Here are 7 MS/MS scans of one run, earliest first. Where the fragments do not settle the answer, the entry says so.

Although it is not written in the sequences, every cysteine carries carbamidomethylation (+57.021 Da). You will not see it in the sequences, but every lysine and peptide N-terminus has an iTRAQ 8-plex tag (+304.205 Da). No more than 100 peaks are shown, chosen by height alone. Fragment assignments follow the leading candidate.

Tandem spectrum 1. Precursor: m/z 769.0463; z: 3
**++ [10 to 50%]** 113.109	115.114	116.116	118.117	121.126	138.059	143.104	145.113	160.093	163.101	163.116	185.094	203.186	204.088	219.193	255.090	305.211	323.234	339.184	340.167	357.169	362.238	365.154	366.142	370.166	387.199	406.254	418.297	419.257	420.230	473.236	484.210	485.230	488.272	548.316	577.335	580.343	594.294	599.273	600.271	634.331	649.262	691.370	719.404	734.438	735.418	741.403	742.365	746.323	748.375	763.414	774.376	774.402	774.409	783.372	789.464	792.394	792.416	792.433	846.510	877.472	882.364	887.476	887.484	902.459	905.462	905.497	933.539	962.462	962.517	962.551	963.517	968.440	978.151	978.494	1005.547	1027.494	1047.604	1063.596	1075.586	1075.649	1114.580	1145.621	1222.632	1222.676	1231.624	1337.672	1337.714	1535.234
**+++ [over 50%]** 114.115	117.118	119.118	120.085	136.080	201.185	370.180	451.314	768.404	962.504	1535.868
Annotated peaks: nothing assigned
Peptide matches: unassigned

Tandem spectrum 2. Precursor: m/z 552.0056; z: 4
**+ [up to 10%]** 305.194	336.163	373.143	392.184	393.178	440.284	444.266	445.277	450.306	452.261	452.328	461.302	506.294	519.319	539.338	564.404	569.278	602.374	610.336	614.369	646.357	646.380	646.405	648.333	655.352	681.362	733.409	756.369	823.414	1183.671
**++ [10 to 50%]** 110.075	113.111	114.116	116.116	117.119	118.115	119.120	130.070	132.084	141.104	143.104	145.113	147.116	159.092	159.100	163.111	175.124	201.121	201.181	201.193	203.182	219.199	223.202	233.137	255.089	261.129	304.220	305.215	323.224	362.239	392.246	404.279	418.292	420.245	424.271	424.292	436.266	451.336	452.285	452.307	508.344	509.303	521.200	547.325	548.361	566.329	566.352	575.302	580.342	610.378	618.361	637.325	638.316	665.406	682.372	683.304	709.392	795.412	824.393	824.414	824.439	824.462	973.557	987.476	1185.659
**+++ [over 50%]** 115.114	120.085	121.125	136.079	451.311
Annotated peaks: nothing assigned
Peptide matches: not identified

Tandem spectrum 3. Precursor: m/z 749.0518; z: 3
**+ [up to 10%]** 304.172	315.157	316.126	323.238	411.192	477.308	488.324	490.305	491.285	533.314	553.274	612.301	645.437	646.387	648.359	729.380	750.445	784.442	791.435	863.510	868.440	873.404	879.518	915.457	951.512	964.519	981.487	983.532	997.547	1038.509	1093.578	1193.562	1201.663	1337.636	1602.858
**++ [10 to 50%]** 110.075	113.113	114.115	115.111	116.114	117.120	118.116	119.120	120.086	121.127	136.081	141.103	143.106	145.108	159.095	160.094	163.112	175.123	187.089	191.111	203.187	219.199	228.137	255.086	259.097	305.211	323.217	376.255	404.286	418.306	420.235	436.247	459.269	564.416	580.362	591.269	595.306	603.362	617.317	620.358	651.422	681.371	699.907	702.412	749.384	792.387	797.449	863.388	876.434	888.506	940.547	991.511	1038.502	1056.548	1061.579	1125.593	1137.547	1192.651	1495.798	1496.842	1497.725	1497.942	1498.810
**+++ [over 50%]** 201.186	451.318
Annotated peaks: nothing assigned
Peptide matches: not identified

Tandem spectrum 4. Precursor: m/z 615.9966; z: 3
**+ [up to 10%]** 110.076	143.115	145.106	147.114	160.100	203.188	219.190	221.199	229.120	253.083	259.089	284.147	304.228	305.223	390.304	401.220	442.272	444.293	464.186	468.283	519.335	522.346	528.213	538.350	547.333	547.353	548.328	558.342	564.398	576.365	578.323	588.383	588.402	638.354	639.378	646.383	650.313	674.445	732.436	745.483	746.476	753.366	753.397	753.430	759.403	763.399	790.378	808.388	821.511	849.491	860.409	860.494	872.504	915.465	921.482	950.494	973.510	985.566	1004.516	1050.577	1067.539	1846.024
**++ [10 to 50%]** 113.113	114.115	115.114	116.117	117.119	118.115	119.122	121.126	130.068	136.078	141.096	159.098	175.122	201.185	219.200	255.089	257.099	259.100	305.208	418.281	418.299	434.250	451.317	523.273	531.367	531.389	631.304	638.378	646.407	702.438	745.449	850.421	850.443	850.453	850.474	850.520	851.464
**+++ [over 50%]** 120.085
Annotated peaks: nothing assigned
Peptide matches: no peptide assigned

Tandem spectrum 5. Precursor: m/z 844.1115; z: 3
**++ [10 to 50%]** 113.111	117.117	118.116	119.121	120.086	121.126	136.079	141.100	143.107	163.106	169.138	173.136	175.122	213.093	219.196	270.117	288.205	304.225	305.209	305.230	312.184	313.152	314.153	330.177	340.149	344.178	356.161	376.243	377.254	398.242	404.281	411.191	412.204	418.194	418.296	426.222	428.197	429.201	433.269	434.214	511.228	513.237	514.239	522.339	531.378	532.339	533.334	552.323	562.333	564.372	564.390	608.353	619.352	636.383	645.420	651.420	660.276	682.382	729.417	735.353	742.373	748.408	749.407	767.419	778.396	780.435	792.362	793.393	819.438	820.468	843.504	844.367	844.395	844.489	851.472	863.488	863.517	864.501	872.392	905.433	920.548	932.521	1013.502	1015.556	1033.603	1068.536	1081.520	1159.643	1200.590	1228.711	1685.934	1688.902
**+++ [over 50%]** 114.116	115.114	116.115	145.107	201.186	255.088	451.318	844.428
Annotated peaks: nothing assigned
Peptide matches: unassigned

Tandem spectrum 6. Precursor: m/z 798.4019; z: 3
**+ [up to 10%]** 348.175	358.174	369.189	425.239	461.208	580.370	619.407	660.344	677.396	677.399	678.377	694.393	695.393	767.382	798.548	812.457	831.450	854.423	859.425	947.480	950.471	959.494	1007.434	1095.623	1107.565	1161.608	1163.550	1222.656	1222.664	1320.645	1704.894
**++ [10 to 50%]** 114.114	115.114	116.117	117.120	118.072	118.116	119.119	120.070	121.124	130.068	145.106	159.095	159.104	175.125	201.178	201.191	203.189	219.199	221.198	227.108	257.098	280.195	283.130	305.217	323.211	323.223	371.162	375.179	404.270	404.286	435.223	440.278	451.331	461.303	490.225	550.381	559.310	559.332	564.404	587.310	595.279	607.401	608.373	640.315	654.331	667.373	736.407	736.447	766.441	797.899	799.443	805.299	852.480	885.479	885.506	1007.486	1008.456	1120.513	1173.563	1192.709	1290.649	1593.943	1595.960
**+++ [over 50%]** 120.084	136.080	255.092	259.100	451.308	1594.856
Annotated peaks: nothing assigned
Peptide matches: unidentified

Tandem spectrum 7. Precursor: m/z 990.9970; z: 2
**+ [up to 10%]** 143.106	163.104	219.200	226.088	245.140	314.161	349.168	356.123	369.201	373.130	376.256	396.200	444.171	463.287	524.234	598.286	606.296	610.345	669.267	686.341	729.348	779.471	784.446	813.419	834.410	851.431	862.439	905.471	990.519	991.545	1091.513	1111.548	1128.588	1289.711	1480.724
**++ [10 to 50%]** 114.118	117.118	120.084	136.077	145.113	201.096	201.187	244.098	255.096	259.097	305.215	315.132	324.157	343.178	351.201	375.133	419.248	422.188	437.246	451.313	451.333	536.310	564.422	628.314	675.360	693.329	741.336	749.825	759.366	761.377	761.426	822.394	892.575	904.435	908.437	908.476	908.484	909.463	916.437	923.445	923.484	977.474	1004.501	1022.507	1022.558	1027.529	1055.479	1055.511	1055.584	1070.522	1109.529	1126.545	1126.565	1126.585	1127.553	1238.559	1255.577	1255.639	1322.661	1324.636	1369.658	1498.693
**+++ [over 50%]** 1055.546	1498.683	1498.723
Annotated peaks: nothing assigned
Peptide matches: no peptide assigned

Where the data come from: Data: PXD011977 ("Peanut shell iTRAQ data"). Origin (species): Arachis hypogaea. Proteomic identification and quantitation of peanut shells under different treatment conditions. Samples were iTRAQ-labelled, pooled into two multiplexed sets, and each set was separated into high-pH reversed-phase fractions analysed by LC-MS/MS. Conditions of this sample: run type: fraction series; material: shell; extract: high-pH reversed-phase peptide fraction; itraq channels: mixed treatment conditions. The peptides result from digestion with trypsin. What were the spectra measured on? TripleTOF 5600.